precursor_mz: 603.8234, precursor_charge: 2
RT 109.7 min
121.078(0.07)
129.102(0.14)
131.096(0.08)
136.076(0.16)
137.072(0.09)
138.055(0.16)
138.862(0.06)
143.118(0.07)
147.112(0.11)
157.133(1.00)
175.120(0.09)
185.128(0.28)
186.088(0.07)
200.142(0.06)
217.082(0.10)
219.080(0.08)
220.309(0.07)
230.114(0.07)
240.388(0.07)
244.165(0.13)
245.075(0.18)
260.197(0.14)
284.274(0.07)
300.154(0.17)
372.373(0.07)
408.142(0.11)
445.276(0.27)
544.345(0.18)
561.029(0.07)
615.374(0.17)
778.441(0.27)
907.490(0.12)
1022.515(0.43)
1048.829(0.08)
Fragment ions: [(147.112, "y1"), (260.197, "y2"), (445.276, "y4"), (544.345, "y5"), (778.441, "y7"), (907.490, "y8"), (1022.515, "y9"), (185.128, "b2"), (300.154, "b3"), (129.102, "y1-18"), (157.133, "a2"), (186.088, "int. GQ"), (217.082, "int. DE-28"), (245.075, "int. DE"), (408.142, "int. DEY"), (136.076, "imm Y")]
Leading candidate: AIDEYAVGQLK (prob. 99%)
Modified residues: none
Monoisotopic mass: 1205.6292 Da
Cleavages seen: 7 of 10
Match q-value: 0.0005
Measured neutral mass: 1205.632 Da
Cleavage: one end was not made by the enzyme

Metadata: The sample material stems from Physcomitrium patens. Conditions of this sample: material: protonema; treatment: low light; mixed genotypes: wild type background (plastid roGFP2 sensor line) and gr1 knockout. The sample was digested using trypsin. Measured on Q Exactive (HCD).